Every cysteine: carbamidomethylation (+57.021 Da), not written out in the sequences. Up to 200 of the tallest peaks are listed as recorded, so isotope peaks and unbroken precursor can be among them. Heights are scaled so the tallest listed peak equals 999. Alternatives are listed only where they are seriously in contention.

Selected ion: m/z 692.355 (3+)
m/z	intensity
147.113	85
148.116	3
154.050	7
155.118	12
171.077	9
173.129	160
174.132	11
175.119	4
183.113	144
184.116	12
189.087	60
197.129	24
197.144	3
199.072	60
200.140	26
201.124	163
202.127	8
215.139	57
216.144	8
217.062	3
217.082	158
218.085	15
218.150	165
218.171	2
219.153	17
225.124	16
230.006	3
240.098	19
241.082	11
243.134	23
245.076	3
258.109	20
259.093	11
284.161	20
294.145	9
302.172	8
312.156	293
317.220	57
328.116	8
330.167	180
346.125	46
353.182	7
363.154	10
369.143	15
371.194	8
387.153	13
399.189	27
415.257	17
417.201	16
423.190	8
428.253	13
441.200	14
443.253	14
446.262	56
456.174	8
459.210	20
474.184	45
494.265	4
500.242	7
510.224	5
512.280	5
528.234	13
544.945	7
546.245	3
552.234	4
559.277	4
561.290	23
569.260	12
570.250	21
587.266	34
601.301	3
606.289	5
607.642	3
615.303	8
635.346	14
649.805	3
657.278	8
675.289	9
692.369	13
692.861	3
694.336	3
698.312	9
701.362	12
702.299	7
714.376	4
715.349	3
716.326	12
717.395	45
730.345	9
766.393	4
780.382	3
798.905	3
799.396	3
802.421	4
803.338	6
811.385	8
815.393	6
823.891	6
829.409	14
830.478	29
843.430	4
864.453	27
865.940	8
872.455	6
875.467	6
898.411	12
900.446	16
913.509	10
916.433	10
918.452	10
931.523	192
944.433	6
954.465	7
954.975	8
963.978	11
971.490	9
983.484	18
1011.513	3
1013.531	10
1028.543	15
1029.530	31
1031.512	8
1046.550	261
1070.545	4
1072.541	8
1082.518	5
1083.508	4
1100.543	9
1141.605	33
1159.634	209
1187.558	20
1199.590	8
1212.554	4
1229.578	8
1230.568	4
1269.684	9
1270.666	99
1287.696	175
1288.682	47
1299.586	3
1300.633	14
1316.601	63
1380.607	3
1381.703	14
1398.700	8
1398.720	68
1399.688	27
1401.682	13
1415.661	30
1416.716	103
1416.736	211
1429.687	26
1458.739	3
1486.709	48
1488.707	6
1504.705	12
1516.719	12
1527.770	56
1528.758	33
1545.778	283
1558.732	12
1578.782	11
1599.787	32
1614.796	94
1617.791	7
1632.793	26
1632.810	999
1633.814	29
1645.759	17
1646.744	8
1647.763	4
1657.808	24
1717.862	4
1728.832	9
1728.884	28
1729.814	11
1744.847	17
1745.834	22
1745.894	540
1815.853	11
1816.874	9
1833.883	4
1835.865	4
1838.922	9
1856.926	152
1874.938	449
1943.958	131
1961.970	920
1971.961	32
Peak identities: 147.113 is y1, 218.150 is y2, 317.220 is y3, 446.262 is y4, 561.290 is y5, 717.395 is y6, 830.478 is y7, 931.523 is y8, 1046.550 is y9, 1159.634 is y10, 1287.696 is y11, 1416.736 is y12, 1545.778 is y13, 1632.810 is y14, 1745.894 is y15, 1874.938 is y16, 1961.970 is y17, 201.124 is b2, 330.167 is b3, 443.253 is b4, 916.433 is b8, 200.140 is y2-H2O, 428.253 is y4-H2O, 913.509 is y8-H2O, 1028.543 is y9-H2O, 1269.684 is y11-H2O, 1270.666 is y11-NH3, 635.346 is y11-H2O 2+, 1398.720 is y12-H2O, 1527.770 is y13-H2O, 1614.796 is y14-H2O, 1728.884 is y15-NH3, 864.453 is y15-H2O 2+, 1856.926 is y16-H2O, 1943.958 is y17-H2O, 183.113 is b2-H2O, 312.156 is b3-H2O, 898.411 is b8-H2O, 173.129 is a2, 302.172 is a3, 415.257 is a4, 189.087 is internal-SE-CO, 197.129 is internal-TL-H2O, 199.072 is internal-SE-H2O, 215.139 is internal-TL, 217.082 is internal-SE, 225.124 is internal-EL-H2O, 240.098 is internal-EQ-H2O, 241.082 is internal-EE-H2O, 243.134 is internal-EL, 245.076 is internal-DE, 258.109 is internal-EQ, 259.093 is internal-EE, 328.116 is internal-SEE-H2O, 346.125 is internal-SEE, 353.182 is internal-EQI-H2O, 369.143 is internal-EEQ-H2O, 371.194 is internal-EQI, 387.153 is internal-EEQ, 417.201 is internal-SELS, 459.210 is internal-ELSE, 474.184 is internal-SEEQ, 148.116 is y1 iso1, 174.132 is a2 iso1, 184.116 is b2-H2O iso1, 202.127 is b2 iso1, 216.144 is internal-TL iso1, 218.085 is internal-SE iso1, 219.153 is y2 iso1, 1633.814 is y14 iso1
What it could be:
1. ISELSEEQIDTLRDEVAK: 99%
Modifications: none
Monoisotopic mass: 2074.0430 Da
Intensity explained: 83%
Bonds covered: 17 of 17
Taxon: Enterobacter cloacae
Measured neutral mass: 2074.043 Da
Order taken from the database: none

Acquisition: The sample was taken from Enterobacter cloacae. The sample: strain: ATCC 23355; material: cell lysate; extract: streptavidin enrichment of click-labelled proteins. The protease here was trypsin. Instrument = Q Exactive Plus. Peaks come from MaxQuant's processed lists, in which most multiply charged fragments are given as 1+.